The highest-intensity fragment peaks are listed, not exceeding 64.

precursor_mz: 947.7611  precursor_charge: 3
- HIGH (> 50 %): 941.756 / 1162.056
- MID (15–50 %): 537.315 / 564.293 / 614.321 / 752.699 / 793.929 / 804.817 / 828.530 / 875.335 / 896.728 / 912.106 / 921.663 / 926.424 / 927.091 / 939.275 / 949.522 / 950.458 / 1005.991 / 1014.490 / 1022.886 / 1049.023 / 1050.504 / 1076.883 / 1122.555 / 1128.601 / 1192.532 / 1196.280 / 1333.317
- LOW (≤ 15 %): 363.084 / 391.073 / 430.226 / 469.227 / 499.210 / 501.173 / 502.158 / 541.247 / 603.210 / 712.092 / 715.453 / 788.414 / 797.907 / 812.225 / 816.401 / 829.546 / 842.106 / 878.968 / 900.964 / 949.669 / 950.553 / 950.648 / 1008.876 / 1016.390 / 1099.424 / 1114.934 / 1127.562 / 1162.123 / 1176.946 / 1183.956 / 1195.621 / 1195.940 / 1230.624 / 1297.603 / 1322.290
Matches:
* C[Pyro-carbamidomethyl]C[Carbamidomethyl]AKPESERM[Oxidation]PC[Carbamidomethyl]TEDYLSLILNR 0.20
* C[Pyro-carbamidomethyl]C[Carbamidomethyl]AKP[Oxidation]ESERMPC[Carbamidomethyl]TEDYLSLILNR 0.10
The peaks do not settle the modification site.
Measured neutral mass: 2840.261 Da
Peak assignments for the leading candidate:
715.453: y6
828.530: y7
926.424: parent-CH4SO^3
941.756: parent-H2O^3

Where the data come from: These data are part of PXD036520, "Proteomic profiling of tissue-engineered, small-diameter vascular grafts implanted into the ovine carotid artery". The analysed material came from Ovis aries. Enzyme used for proteolysis: trypsin. Instrument for these spectra: timsTOF Pro.